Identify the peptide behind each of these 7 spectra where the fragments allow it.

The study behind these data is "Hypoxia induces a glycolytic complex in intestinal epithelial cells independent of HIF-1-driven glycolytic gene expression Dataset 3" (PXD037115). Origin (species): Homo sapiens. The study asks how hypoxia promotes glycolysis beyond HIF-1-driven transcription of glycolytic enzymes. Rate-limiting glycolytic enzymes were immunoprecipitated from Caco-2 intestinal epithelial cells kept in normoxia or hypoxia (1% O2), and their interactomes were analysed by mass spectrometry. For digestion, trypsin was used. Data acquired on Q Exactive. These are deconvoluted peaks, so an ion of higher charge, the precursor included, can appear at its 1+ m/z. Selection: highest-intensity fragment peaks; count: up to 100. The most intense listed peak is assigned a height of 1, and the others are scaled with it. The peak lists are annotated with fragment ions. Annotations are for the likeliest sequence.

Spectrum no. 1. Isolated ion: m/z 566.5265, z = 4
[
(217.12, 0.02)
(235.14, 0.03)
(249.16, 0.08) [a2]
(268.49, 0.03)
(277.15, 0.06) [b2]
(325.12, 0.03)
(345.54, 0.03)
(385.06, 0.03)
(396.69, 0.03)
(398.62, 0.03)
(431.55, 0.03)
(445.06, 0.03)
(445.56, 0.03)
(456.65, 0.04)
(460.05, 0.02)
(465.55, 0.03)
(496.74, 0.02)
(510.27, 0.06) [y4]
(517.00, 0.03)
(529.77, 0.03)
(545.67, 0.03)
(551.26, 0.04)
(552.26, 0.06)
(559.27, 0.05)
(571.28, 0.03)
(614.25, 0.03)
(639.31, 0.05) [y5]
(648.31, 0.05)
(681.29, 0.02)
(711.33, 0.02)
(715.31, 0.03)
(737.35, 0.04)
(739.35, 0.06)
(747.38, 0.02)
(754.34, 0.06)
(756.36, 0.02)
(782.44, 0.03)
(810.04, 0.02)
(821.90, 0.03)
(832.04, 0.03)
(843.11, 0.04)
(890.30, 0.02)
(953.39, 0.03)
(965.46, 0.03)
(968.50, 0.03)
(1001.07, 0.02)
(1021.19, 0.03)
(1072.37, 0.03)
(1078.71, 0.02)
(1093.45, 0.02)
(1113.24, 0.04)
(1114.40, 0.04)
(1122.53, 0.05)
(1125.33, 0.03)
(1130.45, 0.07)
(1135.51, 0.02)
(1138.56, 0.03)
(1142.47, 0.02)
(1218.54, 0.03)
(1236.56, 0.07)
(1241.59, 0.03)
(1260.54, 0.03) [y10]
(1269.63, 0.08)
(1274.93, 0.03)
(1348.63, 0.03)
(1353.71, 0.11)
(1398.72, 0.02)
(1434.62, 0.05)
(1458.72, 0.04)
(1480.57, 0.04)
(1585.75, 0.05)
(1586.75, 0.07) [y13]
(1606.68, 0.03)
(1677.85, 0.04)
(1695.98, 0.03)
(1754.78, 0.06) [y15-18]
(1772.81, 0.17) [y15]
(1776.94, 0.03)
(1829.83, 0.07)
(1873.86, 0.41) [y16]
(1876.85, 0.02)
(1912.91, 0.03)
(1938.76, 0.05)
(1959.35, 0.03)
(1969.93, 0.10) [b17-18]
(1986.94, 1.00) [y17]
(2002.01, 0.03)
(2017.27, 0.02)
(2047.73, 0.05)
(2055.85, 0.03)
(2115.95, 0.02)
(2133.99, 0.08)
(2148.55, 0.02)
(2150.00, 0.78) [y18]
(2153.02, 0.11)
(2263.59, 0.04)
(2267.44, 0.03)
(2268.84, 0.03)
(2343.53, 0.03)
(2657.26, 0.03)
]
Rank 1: IYLTADNLVLNLQDESFTR and a calcium ion in place of two protons (+37.947 Da), position not fixed by the fragments [speculative]
Observed mass: 2262.077 Da

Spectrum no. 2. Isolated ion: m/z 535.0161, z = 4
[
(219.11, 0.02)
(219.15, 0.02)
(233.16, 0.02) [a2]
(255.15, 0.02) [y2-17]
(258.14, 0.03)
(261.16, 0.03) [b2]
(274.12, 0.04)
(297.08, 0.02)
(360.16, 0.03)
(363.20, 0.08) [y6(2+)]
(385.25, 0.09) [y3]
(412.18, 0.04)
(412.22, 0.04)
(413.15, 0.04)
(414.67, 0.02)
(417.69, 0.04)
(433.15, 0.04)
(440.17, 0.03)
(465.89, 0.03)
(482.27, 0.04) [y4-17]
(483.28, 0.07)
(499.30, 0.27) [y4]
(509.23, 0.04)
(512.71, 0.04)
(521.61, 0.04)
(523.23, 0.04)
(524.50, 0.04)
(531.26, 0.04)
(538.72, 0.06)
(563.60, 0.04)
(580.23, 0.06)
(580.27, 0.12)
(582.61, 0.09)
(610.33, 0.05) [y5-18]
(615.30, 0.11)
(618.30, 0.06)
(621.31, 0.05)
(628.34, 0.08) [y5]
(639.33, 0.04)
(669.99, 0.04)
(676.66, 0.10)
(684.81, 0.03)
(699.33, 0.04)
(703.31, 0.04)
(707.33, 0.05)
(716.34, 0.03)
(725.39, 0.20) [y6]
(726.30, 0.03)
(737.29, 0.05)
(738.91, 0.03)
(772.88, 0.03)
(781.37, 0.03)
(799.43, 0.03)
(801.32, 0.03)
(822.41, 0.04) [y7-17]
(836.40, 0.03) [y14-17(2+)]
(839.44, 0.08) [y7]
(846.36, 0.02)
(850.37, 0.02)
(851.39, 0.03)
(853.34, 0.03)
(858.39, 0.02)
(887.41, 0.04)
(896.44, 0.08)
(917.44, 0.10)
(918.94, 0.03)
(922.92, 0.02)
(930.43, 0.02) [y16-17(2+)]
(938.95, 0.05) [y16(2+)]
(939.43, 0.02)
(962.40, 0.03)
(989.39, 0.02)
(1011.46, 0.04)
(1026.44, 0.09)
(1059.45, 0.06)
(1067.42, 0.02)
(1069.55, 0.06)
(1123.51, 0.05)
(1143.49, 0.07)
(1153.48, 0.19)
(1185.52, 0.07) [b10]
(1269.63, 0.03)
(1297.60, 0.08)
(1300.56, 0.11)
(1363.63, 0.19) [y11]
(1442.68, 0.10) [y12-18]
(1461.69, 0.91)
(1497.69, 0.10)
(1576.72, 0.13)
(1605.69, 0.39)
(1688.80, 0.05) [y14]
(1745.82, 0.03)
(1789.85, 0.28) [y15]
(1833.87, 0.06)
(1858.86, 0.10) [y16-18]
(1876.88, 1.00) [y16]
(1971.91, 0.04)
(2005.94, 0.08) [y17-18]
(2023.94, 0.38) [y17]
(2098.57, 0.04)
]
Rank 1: LFSTLDPELMLNPENLPR + a potassium ion in place of a proton (+37.956 Da) (site open) [good]
Observed mass: 2136.035 Da

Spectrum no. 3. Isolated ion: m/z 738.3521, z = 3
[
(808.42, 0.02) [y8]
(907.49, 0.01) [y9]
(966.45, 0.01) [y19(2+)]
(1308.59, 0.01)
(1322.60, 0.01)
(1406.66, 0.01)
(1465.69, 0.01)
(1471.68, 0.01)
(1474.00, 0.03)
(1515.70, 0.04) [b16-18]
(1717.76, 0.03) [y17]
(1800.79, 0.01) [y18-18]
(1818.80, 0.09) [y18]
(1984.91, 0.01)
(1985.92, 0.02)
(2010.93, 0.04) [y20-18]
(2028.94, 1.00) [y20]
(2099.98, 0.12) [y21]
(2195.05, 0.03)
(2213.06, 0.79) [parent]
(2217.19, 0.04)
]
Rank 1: LAPITSDPTEATAVGAVEASFK plus a calcium ion in place of two protons (+37.947 Da), site not determined [tentative]
Observed mass: 2212.034 Da

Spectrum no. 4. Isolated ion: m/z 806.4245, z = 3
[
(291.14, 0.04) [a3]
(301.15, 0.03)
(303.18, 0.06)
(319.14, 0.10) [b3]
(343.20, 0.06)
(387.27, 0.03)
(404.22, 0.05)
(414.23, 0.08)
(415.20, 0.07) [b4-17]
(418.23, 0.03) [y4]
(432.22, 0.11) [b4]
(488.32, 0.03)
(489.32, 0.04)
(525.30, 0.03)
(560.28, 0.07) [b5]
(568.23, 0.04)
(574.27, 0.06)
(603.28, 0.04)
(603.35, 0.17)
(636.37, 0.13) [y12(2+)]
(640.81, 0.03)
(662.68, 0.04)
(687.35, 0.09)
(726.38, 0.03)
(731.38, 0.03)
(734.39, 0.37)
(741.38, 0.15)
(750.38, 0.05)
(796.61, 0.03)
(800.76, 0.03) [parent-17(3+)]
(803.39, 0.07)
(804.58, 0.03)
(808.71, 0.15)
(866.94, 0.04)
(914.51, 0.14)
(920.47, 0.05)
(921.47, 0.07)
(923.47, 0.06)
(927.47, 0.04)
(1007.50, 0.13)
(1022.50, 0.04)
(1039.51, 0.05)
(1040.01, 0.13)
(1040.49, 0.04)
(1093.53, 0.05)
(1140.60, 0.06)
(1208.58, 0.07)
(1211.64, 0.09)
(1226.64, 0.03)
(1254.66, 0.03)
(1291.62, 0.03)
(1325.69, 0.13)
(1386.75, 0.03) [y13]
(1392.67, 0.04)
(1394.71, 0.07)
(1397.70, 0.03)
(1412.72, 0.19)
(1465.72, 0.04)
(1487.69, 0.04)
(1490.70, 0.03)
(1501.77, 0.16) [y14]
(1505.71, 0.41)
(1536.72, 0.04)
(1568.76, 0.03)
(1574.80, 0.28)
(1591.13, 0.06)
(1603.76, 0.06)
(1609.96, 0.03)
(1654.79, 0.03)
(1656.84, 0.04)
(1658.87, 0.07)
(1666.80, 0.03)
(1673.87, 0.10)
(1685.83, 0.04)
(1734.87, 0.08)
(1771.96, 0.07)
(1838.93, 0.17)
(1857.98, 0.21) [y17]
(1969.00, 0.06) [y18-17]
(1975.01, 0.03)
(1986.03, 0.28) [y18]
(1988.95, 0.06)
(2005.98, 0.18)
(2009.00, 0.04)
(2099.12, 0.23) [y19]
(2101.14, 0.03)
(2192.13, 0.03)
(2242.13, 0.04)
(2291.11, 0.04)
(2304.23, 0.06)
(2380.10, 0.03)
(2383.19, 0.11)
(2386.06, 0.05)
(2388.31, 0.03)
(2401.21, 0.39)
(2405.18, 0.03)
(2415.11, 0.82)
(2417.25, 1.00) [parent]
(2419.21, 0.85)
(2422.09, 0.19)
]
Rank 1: NGFIQSLK(fo)DDPSVSKEILAEAK [speculative]
Observed mass: 2416.252 Da

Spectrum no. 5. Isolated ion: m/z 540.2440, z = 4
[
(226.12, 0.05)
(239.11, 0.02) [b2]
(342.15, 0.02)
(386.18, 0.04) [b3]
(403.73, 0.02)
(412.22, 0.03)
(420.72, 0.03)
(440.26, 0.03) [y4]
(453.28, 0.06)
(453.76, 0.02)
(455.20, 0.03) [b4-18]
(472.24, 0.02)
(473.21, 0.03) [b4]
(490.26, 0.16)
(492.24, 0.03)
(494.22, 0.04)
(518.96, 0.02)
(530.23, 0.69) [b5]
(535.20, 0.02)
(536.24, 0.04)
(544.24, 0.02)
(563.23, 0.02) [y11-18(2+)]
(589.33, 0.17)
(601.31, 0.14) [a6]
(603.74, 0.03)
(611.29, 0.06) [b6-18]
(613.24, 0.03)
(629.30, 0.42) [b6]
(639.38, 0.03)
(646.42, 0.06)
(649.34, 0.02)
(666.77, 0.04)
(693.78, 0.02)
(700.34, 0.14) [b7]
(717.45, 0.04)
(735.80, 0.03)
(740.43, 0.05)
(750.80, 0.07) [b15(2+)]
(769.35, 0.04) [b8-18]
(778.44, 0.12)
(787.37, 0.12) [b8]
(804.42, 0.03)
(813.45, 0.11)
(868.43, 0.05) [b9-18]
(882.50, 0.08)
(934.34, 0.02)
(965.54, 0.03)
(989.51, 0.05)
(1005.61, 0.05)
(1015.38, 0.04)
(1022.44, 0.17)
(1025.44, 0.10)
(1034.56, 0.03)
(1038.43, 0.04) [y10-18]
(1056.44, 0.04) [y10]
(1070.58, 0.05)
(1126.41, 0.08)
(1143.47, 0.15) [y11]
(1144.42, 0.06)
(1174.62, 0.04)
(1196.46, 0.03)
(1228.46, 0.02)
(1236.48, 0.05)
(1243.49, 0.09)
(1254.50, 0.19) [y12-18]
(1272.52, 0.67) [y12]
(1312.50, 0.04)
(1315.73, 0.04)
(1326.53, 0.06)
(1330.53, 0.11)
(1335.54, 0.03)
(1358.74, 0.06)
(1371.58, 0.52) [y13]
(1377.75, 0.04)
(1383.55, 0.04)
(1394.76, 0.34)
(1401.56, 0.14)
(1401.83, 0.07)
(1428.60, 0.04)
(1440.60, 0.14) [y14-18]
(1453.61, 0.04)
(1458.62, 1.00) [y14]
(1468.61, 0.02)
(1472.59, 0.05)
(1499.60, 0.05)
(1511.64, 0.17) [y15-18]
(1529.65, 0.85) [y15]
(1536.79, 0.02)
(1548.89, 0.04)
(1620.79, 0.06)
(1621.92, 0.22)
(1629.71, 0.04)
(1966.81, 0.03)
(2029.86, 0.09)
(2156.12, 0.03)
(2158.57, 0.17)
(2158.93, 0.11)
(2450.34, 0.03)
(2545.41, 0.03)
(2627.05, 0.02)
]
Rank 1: HTFSGVASVESSSGEAFHVGK, carrying a calcium ion in place of two protons (+37.947 Da) at an undetermined site [good]
Observed mass: 2156.947 Da

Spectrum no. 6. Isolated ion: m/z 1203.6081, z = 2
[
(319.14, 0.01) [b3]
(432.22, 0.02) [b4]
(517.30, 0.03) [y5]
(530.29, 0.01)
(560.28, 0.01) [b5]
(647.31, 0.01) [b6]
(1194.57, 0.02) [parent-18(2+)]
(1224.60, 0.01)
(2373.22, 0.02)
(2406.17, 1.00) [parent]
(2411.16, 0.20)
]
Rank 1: NGFIQSLK(cm)DDPSQSTNVLGEAK [speculative]
Observed mass: 2405.202 Da

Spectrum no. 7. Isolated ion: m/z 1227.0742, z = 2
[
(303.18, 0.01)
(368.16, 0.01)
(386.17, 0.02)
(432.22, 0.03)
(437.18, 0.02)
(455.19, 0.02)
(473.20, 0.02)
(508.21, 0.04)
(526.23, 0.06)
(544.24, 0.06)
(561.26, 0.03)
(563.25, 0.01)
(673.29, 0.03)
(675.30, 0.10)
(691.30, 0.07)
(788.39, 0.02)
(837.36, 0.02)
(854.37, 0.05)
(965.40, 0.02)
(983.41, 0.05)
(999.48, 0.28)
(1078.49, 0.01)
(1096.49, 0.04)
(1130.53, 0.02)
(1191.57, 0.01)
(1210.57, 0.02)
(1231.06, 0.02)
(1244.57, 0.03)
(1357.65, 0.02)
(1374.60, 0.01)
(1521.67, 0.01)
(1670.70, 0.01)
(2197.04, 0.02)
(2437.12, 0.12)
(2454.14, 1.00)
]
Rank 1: none found
Observed mass: 2452.134 Da